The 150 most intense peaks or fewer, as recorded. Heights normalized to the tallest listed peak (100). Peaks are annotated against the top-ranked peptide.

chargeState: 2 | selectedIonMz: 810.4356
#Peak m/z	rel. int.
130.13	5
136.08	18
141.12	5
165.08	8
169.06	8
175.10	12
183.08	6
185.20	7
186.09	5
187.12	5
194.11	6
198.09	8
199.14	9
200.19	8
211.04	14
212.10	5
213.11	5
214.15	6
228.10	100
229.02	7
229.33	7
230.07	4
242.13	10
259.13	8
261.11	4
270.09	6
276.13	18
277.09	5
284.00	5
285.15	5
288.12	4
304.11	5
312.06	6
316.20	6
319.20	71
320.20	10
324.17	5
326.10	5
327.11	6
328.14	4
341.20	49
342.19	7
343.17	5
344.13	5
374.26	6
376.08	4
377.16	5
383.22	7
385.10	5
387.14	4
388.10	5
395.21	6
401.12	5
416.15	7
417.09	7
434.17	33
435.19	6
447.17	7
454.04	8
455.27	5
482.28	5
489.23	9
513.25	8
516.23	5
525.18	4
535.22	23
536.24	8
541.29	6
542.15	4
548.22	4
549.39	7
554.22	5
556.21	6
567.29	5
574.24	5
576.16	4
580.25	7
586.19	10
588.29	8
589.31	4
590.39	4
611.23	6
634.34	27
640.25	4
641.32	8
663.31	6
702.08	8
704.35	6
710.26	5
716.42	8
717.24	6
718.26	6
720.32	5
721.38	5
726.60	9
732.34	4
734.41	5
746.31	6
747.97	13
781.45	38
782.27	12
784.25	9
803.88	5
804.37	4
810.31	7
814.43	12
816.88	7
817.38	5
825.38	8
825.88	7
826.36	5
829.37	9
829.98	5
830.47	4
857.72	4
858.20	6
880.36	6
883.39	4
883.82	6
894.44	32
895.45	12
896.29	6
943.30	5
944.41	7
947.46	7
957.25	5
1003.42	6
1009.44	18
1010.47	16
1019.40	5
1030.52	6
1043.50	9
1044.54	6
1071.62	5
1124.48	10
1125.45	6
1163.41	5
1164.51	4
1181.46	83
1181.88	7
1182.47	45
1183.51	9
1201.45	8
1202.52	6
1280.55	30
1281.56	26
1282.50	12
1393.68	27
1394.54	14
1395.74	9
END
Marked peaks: y3 +NLK (374.26), y4 +D (489.23), y5 +V (588.29), y6 +Q (716.42), y7 +I (829.37), y8 +D (944.41), y9 +V (1043.50), b2 +FQ (276.13), b3 +T (377.16), y1-NH3 (130.13), y2-H2O (242.13), y9-H2O 2+ (513.25), b2-NH3 (259.13), b4-NH3 (447.17), a5 (549.39), y9 isotope (1044.54)
Suggested sequence: FQTSIVDIQVDNLK
Estimated confidence: very likely, 90%
Precursor error: +0.0 ppm; Share of listed intensity explained: 9%; From protein: Phospholipid/glycerol acyltransferase (Tery_3697, Q10YB7); Protein's organism: Trichodesmium erythraeum; Measured neutral mass: 1618.857 Da; Order not fixed by the main ion series: F1-Q2, S4-I5, N12-K14

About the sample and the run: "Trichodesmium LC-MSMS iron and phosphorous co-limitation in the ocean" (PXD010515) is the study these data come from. Taxon: Trichodesmium erythraeum IMS101. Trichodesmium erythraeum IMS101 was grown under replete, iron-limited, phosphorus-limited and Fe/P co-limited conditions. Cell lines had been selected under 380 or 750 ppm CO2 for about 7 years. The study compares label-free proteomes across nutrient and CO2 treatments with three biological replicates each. The protein sample was treated with trypsin for digestion. The mass spectrometer was Orbitrap Fusion. Fragments were measured at unit resolution, so match them within 0.5 m/z.